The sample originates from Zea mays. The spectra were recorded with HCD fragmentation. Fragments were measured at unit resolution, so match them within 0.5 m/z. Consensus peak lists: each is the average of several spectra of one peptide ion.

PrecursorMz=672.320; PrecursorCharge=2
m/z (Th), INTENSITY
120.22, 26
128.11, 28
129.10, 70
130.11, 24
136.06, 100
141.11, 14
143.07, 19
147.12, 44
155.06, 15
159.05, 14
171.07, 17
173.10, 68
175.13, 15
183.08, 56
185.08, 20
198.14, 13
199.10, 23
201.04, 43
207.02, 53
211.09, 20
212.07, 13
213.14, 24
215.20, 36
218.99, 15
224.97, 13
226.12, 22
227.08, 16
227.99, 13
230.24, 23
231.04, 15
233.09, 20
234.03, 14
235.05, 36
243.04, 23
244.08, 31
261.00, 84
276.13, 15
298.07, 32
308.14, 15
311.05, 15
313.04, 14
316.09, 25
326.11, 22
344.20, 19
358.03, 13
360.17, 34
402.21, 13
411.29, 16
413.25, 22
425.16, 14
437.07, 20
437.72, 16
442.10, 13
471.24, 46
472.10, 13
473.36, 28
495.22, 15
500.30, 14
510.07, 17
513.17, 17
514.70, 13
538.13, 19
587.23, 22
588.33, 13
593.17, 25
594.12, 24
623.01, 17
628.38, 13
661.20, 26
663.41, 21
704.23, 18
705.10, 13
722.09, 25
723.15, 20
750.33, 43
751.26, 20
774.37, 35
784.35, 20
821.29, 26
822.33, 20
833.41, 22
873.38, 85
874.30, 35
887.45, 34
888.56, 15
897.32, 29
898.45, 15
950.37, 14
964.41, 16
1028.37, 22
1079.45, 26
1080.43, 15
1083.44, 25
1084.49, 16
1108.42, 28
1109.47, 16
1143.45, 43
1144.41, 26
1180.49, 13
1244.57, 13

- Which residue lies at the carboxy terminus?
  That is lysine (K).

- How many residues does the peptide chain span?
  Length: 11 residues.

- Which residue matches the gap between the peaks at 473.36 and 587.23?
  Observed 113.87, residue mass 114.04, matched to asparagine (N).

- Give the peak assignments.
  y(1) +K 147.12; y(2) +N 261.00; y(3) +V 360.17; y(4) +L 473.36; y(5) +N 587.23; y(6) +Y 750.33; y(7) +M(+15.99) 897.32; y(8) +M 1028.37; y(8)(2+) 514.70; y(9) +D 1143.45; y(10) +T 1244.57; b(2) +VT 201.04; b(3) +D 316.09; b(9) 1083.44; y(1)-H2O 129.10; y(2)-H2O 243.04; y(2)-NH3 244.08; b(2)-H2O 183.08; b(3)-H2O 298.07; a(2) 173.10; prec-H2O(2+) 663.41; imm(Y) 136.06; y(6)+i 751.26; y(7)+i 898.45; b(9)+i 1084.49; y(9)+i 1144.41

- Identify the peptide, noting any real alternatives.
  * VTDMM(+15.99)YNLVNK (prob. 95%)
* VTDM(+15.99)MYNLVNK (prob. 5%)
Positional isomers that this scan does not fully resolve.

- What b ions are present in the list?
  b2, b3 and b9.